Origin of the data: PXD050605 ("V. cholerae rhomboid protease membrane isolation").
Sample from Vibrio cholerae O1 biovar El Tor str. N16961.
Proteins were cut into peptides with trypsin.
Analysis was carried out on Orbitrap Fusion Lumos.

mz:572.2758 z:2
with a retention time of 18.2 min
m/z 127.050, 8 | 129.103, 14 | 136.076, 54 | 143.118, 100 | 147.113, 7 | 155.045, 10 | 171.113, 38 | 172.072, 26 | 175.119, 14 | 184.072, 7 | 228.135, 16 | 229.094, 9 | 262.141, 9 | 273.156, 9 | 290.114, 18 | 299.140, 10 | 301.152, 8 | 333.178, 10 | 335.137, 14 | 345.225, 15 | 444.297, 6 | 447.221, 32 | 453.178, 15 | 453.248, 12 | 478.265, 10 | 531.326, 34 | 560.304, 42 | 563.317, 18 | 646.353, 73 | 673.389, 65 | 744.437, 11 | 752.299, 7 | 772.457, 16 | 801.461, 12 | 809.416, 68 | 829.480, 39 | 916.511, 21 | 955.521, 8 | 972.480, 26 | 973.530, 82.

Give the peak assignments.
* 136.08 = Imm-Y
* 155.05 = b2-17
* 172.07 = b2
* 175.12 = y1
* 335.14 = b3
* 345.23 = y3
* 444.30 = y4
* 531.33 = y5
* 646.35 = y6
* 809.42 = y7
* 972.48 = y8

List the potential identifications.
GNYYDSVGLR (99%)
Probably co-isolated: GLGSGVIINADK [z=2] - y1 147.11, b2 171.11, b3 228.14, y2 262.14, y3 333.18, y4 447.22, y5 560.30, y6 673.39, y7 772.46, y8 829.48, y9 916.51, y10 973.53